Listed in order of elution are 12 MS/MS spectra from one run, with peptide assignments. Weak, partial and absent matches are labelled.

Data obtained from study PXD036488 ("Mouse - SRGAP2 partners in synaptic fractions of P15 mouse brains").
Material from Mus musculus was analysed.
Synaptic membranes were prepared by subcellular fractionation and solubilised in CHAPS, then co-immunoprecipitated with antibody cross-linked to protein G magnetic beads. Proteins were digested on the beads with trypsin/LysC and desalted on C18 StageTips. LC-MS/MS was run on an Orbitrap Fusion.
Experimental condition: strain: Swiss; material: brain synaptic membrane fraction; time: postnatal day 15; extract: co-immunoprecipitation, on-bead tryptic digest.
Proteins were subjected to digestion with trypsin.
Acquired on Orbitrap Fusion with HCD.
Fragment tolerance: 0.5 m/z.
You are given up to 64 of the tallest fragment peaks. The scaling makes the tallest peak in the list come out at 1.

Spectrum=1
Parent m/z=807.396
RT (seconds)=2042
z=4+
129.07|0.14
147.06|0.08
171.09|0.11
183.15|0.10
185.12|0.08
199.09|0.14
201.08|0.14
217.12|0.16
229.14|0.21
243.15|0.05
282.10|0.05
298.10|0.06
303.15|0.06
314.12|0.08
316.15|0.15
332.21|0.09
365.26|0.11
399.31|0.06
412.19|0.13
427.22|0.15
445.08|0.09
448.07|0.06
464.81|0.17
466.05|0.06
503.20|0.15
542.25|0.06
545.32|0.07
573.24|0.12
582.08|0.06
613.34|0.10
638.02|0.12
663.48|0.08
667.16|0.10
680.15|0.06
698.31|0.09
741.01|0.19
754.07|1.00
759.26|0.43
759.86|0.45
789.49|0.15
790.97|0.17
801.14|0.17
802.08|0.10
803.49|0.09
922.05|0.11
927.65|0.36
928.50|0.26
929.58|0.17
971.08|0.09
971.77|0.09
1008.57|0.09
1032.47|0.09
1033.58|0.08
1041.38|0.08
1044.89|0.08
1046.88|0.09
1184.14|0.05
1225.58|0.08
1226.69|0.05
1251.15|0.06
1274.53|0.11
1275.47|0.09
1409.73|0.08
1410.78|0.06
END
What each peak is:
y1 +K	147.06
y3 +GQ	332.21
y5 +LK	573.24
y8++ +PEE	464.81
y11 +PSL	1225.58
y11++	613.34
y13 +PS	1409.73
y14++ +P	754.07
y19+++	680.15
y22+++ +AKE	789.49
y26+++	927.65
b2 +LD	229.14
b3 +S	316.15
b4 +E	445.08
b5 +P	542.25
b12	1274.53
b12++	638.02
y1-H2O	129.07
y3-H2O	314.12
y21-H2O+++	759.86
b3-H2O	298.10
b4-H2O	427.22
a2	201.08
y11 iso1	1226.69
b12 iso1	1275.47
y13 iso1	1410.78
Peptide: LDSEPSETAKESSDNQPPSPSLPEELKGQK via the M+2 peak
Confidence: probable, 95%
Elemental formula: C135H218N36O55; Theoretical neutral mass: 3223.5368 Da; Share of listed intensity explained: 51%; Protein's organism: Mus musculus; Observed mass: 3225.555 Da (M+2 peak); Residues whose order the peaks leave open: L1-D2, S6-T8, A9-E11, S13-Q16, P18-S19, P20-L22, P23-E25, L26-K27, G28-Q29

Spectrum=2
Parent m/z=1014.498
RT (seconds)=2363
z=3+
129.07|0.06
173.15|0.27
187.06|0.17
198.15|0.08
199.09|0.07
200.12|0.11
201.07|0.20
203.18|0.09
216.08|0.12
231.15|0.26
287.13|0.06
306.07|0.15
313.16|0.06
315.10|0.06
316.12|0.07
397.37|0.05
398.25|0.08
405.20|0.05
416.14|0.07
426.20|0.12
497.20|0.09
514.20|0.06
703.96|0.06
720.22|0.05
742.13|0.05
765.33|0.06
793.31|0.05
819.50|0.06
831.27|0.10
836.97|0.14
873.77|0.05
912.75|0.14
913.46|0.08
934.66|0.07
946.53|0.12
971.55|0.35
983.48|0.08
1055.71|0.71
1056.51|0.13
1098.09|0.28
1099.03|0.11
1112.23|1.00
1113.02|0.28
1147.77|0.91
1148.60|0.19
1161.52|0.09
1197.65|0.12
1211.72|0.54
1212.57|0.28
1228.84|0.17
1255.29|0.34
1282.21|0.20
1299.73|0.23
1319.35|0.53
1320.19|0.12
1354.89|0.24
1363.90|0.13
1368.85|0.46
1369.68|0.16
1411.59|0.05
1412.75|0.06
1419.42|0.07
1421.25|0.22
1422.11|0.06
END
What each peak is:
y3 +TEG	306.07
y4 +V	405.20
y24++	1228.84
y26++ +AA	1299.73
y28++ +GA	1363.90
y29++ +D	1421.25
b2 +SL	201.07
b3 +D	316.12
b16++	793.31
b20++	971.55
b22++ +PA	1055.71
b23++ +I	1112.23
b24++ +A	1147.77
b25++ +Q	1211.72
b26++ +S	1255.29
b27++ +Q	1319.35
b28++ +V	1368.85
b29++ +T	1419.42
y28-H2O++	1354.89
b5-H2O	426.20
b6-H2O	497.20
b15-H2O	1411.59
a2	173.15
a5	416.14
y2-H2O or b4++	187.06
a11 or b29+++	946.53
Peptide: SLDGAAAAESTDRSPRPTSAPAIAQSQVTEG
Confidence: secure, 99%
Elemental formula: C124H205N39O50; Theoretical neutral mass: 3040.4697 Da; Share of listed intensity explained: 64%; Protein's organism: Mus musculus; Observed mass: 3040.472 Da; Residues whose order the peaks leave open: S1-L2, G4-A5, A8-R16, P17-A20, P21-A22, E30-G31

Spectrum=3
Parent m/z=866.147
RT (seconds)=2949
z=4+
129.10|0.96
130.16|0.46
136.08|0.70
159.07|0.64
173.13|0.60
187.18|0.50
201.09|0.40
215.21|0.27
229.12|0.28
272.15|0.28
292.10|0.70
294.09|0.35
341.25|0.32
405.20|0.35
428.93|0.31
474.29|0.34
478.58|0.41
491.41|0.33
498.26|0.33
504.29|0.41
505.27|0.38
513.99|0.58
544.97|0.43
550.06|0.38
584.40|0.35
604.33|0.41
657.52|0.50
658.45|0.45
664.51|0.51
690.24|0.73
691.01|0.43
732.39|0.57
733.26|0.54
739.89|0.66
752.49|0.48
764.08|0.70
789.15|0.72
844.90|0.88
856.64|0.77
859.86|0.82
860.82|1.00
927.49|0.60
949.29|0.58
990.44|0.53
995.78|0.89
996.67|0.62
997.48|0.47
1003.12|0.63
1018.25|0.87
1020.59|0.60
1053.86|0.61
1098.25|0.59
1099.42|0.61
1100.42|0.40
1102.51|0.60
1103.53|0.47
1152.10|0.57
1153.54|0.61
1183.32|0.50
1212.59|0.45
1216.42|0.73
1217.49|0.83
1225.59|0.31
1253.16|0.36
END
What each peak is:
y4	498.26
y9	1099.42
y10 +I	1212.59
y18++	1053.86
y21++ +AQQ	1217.49
y22++ +A	1253.16
b3++ +KED	187.18
imm(Y)	136.08
y9 iso1	1100.42
Peptide: KEDAEHM[Oxidation]VAAQQDTLDAEIHIETENQGMYK via the M+1 peak
Confidence: probable, 90%
Elemental formula: C144H226N40O55S2; Theoretical neutral mass: 3459.5559 Da; Share of listed intensity explained: 14%; Protein's organism: Mus musculus; Observed mass: 3460.559 Da (M+1 peak); Residues whose order the peaks leave open: K1-D3, A4-V8, A10-Q12, D13-H20, E22-Q26, G27-K30

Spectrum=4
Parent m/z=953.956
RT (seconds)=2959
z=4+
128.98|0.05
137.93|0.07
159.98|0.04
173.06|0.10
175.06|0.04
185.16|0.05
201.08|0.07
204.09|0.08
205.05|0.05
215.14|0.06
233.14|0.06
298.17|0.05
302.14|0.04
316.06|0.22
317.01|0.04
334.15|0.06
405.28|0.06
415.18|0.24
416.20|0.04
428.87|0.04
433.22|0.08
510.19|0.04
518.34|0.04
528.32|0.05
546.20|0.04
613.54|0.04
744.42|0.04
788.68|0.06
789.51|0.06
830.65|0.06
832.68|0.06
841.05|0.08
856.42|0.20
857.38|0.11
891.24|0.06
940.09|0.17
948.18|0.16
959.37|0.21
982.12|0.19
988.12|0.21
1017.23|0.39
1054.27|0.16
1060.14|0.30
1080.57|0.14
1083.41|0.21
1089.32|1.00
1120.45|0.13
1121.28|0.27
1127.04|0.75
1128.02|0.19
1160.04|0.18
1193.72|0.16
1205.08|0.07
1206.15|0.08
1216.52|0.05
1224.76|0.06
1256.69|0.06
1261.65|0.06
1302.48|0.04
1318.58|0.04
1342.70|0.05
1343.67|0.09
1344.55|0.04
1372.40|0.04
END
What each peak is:
y1 +R	175.06
y8	856.42
y8++	428.87
y12	1256.69
y13 +S	1343.67
y16++ +SHL	841.05
y24++	1261.65
y25++ +N	1318.58
b2 +MT	233.14
b3 +T	334.15
b4 +V	433.22
b5 +L	546.20
b28+++	948.18
b2-H2O	215.14
b3-H2O	316.06
b4-H2O	415.18
b5-H2O	528.32
b7-H2O	744.42
a5	518.34
b4-H2O iso1	416.20
y8 iso1	857.38
Peptide: MTTVLSESSGPSNASHSSSRESHLSN[Deamidated]GLDPVAETAIR
Confidence: favoured, 80%
Lower-ranked matches: none of these - outside chance, 20%
Observed mass: 3811.795 Da

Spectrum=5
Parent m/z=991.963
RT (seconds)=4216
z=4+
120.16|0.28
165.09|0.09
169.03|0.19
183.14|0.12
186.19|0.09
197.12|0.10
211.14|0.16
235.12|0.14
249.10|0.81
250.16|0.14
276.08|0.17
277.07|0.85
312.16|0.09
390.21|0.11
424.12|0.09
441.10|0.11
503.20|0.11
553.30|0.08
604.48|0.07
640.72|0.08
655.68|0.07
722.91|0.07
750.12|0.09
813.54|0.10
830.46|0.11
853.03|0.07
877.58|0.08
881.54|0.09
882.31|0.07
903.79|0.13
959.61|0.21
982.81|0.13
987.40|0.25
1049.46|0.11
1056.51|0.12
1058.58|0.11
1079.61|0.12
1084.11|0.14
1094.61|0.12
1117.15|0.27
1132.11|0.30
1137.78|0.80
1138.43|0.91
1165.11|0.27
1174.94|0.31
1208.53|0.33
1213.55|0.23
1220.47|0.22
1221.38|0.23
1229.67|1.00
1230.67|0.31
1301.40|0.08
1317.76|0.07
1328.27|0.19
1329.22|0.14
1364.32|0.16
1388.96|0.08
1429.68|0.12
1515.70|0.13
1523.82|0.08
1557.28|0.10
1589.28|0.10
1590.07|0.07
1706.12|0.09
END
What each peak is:
y3 +QSR	390.21
y4 +L	503.20
y20++	1165.11
y30+++	1138.43
b2 +FE	277.07
b3 +F	424.12
b9++	553.30
a2	249.10
a10	1208.53
p-H2O++++	987.40
imm(F)	120.16
Peptide: FEFQPHM[Oxidation]GDMASQLCAQQPVQSELVQRCQQLQSR via the M+1 peak
Confidence: uncertain, 50%
Lower-ranked matches: FEFQPHMGDM[Oxidation]ASQLCAQQPVQSELVQRCQQLQSR via the M+1 peak - outside chance, 25%; FEFQ[Deamidated]PHMGDM[Oxidation]ASQLCAQQPVQSELVQRCQQLQSR - outside chance, 15%
Protein's organism: Mus musculus; Observed mass: 3963.823 Da (M+1 peak)

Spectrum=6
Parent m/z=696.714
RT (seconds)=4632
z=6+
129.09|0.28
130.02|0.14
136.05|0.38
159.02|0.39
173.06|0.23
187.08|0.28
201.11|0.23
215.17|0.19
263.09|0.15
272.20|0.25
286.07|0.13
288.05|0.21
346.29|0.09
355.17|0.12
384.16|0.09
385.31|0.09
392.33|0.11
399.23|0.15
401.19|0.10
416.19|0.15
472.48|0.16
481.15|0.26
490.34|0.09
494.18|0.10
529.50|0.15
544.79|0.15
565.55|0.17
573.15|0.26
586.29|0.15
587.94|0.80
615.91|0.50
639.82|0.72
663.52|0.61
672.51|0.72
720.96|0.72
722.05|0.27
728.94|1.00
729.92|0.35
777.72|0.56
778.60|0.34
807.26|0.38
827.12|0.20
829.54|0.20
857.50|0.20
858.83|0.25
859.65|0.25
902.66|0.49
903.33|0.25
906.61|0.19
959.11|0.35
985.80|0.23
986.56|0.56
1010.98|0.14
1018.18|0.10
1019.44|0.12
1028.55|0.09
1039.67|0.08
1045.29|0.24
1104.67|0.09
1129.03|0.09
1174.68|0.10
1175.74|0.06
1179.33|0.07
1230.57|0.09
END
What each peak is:
y4++	272.20
y10	1174.68
y10++	587.94
y12++ +HE	720.96
y13++ +L	777.72
y15++ +SY	902.66
y16++ +L	959.11
y18++ +TA	1045.29
b2 +TG	159.02
b3 +E	288.05
b4 +L	401.19
b11	1230.57
b11++	615.91
b12++ +I	672.51
b15++ +LVG	807.26
b21++	1129.03
imm(Y)	136.05
y10 iso1	1175.74
Peptide: TGELPHLRNPDILVGENDLTALSYLHEPAVLHNLRVR via the M+3 peak
Confidence: probable, 90%
Lower-ranked matches: TGELPHLRNPDILVGEN[Deamidated]DLTALSYLHEPAVLHNLRVR via the M+2 peak - outside chance, 5%
The 1 Da shift has two readings: isotope or deamidation.
Elemental formula: C185H299N55O55; Theoretical neutral mass: 4171.2291 Da; Share of listed intensity explained: 39%; Protein's organism: Mus musculus; Observed mass: 4174.240 Da (M+3 peak); Residues whose order the peaks leave open: T1-G2, P5-D11, L13-G15, E16-L19, T20-A21, S23-Y24, H26-E27, P28-N33, L34-R37

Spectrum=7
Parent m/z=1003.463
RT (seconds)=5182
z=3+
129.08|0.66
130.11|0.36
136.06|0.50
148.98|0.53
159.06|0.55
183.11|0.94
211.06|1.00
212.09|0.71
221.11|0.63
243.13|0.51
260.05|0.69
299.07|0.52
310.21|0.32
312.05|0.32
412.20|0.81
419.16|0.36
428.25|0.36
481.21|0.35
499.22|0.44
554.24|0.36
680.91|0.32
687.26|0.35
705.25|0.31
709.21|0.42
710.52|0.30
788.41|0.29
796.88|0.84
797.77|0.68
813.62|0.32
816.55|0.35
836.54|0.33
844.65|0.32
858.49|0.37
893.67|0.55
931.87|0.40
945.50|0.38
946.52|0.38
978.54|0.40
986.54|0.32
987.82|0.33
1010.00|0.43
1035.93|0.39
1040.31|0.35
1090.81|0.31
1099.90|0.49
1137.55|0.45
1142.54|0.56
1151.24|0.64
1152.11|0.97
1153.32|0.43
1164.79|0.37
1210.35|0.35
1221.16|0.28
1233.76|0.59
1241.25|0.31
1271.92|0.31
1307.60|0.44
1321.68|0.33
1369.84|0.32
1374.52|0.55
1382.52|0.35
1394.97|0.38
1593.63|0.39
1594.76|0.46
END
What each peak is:
y4	419.16
y13	1307.60
y16 +PCS	1594.76
y22++	1152.11
y26++	1374.52
b2 +MQ	260.05
b6	705.25
b21++	1142.54
y1-H2O	129.08
y16-H2O++	788.41
imm(W)	159.06
Peptide: MQPNSFPWQSPLPCSNSLPATCTTGQSK via the M+1 peak
Confidence: probable, 90%
Elemental formula: C129H199N35O42S3; Theoretical neutral mass: 3006.3674 Da; Share of listed intensity explained: 20%; Protein's organism: Mus musculus; Observed mass: 3007.367 Da (M+1 peak); Residues whose order the peaks leave open: M1-Q2, P3-F6, P7-L12, P13-S15, N16-T21, C22-T24, G25-K28

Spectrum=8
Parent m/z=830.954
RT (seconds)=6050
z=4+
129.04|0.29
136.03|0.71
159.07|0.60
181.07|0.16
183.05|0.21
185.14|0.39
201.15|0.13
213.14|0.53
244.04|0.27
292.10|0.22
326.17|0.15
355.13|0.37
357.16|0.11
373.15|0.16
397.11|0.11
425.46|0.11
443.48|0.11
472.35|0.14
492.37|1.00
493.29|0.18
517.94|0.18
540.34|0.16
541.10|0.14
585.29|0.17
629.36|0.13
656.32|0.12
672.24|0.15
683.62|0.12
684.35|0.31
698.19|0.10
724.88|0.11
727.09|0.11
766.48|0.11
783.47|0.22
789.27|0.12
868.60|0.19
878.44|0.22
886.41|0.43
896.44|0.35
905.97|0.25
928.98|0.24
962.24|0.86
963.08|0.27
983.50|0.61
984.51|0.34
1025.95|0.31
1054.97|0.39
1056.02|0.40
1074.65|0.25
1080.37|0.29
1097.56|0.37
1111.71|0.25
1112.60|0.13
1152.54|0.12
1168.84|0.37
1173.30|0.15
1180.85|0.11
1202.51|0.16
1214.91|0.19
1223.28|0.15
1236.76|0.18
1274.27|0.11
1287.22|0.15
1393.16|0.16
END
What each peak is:
y7	789.27
y8 +P	886.41
y9 +P	983.50
y9++	492.37
y10 +N	1097.56
y22++	1223.28
b3 +KEV	357.16
b6 +ADL	656.32
b17++	905.97
b18++ +I	962.24
b19++ +W	1054.97
b20++ +L	1111.71
b21++ +N	1168.84
y1-H2O	129.04
b17-H2O++	896.44
imm(W)	159.07
y9 iso1	984.51
Peptide: KEVADLSMGDLLLHTSVIWLNPPASLGKWK via the M+2 peak
Confidence: probable, 90%
Elemental formula: C153H244N38O42S; Theoretical neutral mass: 3317.7846 Da; Share of listed intensity explained: 41%; Protein's organism: Mus musculus; Observed mass: 3319.787 Da (M+2 peak); Residues whose order the peaks leave open: K1-V3, A4-L6, S7-M8, G9-V17, A24-K30

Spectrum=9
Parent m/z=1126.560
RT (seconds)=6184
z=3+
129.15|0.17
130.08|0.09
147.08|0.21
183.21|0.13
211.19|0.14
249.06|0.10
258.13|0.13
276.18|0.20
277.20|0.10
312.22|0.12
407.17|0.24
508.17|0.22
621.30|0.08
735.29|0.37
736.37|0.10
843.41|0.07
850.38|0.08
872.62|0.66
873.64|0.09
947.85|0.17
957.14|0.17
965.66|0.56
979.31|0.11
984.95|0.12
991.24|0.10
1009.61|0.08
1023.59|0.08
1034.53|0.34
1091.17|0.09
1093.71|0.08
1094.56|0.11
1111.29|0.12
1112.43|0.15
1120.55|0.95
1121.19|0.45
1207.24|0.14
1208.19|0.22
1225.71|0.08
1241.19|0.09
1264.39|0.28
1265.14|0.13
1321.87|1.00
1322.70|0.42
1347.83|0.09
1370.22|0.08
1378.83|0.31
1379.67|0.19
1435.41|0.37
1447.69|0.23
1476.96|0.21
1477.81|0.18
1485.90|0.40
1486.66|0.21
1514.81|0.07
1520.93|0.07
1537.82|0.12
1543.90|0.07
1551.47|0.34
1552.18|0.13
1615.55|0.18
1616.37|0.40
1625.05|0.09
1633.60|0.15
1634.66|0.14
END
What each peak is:
y1 +K	147.08
y2 +E	276.18
y3 +M	407.17
y4 +T	508.17
y5 +L	621.30
y6 +N	735.29
y7 +D	850.38
y15++	872.62
y17++ +AD	965.66
y25+++	947.85
b12	1447.69
b14 +AD	1633.60
b22++	1264.39
b22+++	843.41
b23++ +D	1321.87
b24++ +N	1378.83
b25++ +L	1435.41
b26++ +T	1485.90
b27++ +M	1551.47
y1-H2O	129.15
y2-H2O	258.13
y24-H2O++	1347.83
a2	249.06
b27+++ or y27+++	1034.53
y28++ or b28++	1615.55
p-H2O+++	1120.55
y6 iso1	736.37
b14 iso1	1634.66
Peptide: FEMEQNLRQGVDADINGLRQVLDNLTMEK via the M+1 peak
Confidence: uncertain, 50%
Lower-ranked matches: FEMEQNLRQGVDADIN[Deamidated]GLRQVLDNLTMEK - outside chance, 30%; FEMEQNLRQGVDADINGLRQ[Deamidated]VLDNLTMEK - outside chance, 5%; none of these - outside chance, 15%
Protein's organism: Homo sapiens; Observed mass: 3376.658 Da (M+1 peak)

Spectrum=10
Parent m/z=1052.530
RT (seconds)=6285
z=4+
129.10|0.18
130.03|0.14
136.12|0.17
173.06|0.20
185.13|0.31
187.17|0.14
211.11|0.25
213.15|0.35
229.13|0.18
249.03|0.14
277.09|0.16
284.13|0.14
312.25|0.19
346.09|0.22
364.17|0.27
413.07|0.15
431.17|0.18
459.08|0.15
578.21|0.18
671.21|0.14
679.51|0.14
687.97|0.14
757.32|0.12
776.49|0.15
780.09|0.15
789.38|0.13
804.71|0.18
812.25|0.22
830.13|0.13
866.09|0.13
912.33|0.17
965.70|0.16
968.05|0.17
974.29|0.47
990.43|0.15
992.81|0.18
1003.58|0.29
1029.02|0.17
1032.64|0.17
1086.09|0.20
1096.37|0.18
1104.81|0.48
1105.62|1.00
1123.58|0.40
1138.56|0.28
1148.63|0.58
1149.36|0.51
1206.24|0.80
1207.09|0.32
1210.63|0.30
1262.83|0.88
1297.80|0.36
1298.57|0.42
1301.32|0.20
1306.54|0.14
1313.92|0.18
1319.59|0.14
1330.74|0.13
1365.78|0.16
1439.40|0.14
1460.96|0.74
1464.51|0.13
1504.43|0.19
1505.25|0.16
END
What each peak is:
y7	789.38
y20++	1104.81
y21++ +S	1148.63
y22++ +D	1206.24
y22+++	804.71
y23++ +L	1262.83
y24++ +A	1298.57
y24+++	866.09
y27++ +PDL	1460.96
y27+++	974.29
y28++ +S	1504.43
y28+++	1003.58
y34+++	1210.63
b2 +FE	277.09
b3 +S	364.17
b5 +IT	578.21
b6 +T	679.51
y1-H2O	129.10
b3-H2O	346.09
b7-H2O	776.49
a2	249.03
b4-H2O or y8++	459.08
Peptide: FESITTN[Deamidated]GDSFSPDLALDSPGTDHFVIIAQLKEEVATLK
Confidence: favoured, 75%
Lower-ranked matches: FESITTNGDSFSPDLALDSPGTDHFVIIAQLKEEVATLK via the M+1 peak - outside chance, 10%; none of these - outside chance, 15%
Observed mass: 4206.091 Da

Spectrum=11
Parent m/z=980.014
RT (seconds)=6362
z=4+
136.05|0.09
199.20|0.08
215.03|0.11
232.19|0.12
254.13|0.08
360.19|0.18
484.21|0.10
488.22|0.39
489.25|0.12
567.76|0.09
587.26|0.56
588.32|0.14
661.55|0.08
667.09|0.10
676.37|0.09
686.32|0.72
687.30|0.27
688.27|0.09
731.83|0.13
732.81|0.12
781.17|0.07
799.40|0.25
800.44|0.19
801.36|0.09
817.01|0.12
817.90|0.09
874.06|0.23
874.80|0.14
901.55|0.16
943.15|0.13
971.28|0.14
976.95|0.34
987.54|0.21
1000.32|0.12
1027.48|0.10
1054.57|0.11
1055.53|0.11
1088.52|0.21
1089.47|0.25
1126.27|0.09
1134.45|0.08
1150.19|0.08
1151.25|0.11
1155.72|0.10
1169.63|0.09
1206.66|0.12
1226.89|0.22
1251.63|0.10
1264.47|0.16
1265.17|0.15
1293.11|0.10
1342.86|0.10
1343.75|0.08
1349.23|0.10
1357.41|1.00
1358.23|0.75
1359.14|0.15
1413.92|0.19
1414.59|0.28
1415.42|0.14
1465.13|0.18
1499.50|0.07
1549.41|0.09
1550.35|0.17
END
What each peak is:
y2 +GR	232.19
y3 +Q	360.19
y4 +Q	488.22
y6 +VV	686.32
y7 +L	799.40
y9 +ST	987.54
y10 +T	1088.52
y17++	901.55
y23++	1226.89
b4	484.21
b12++	676.37
b21++	1151.25
b23++ +LD	1265.17
b26++ +GEI	1414.59
b27++ +T	1465.13
b2-H2O	254.13
b25-H2O++	1349.23
b29-H2O++	1550.35
y5 or b5	587.26
imm(Y)	136.05
y4 iso1	489.25
y6 iso1	687.30
Peptide: RDVLCGYLLCTNIGNIPRLGELDGEITSTLVVQQGR via the M+1 peak
Confidence: outside chance, 30%
Lower-ranked matches: RDVLCGYLLCTNIGNIPRLGELDGEITSTLVVQ[Deamidated]QGR - outside chance, 5%; none of these - favoured, 65%
Observed mass: 3916.027 Da (M+1 peak)

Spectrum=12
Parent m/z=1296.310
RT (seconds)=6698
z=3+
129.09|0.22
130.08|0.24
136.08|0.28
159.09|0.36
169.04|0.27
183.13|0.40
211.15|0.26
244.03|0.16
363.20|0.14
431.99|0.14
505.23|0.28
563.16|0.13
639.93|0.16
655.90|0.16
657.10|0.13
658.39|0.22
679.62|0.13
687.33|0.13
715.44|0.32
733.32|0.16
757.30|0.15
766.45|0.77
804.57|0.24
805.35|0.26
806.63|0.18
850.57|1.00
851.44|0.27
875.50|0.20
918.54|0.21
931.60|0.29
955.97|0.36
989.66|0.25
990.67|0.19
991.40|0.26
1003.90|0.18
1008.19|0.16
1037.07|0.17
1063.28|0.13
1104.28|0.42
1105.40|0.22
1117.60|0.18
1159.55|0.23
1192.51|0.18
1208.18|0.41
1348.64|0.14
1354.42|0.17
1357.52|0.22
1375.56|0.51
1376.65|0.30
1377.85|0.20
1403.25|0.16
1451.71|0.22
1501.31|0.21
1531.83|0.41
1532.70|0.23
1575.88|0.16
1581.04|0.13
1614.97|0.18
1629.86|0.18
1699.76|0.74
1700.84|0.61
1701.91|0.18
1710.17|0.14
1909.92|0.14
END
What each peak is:
y2 +PK	244.03
y4 +TS	431.99
y7 +STI	733.32
y8 +A	804.57
y9 +A	875.50
y11 +EL	1117.60
y15	1531.83
y15++	766.45
y17 +PA	1699.76
y17++	850.57
y19 +PI	1909.92
y19++	955.97
y24++	1159.55
y27++ +TT[Phospho]P	1348.64
b6	658.39
b7 +F	805.35
b8 +W	991.40
b9 +L	1104.28
b16++	918.54
b18++ +AA	989.66
y1-H2O	129.09
y1-NH3	130.08
y7-H2O	715.44
b2-NH3	169.04
b12-H3PO4	1375.56
imm(W)	159.09
b9 iso1	1105.40
b12-H3PO4 iso1	1376.65
y15 iso1	1532.70
y17 iso1	1700.84
Peptide: KGEDLDFWLSTT[Phospho]PPPAAAPIPAPSTEELAASTITSPK
Confidence: uncertain, 60%
Lower-ranked matches: KGEDLDFWLS[Phospho]TTPPPAAAPIPAPSTEELAASTITSPK - outside chance, 20%; KGEDLDFWLST[Phospho]TPPPAAAPIPAPSTEELAASTITSPK - outside chance, 20%
The peaks do not settle the modification site.
Protein's organism: Mus musculus; Observed mass: 3885.908 Da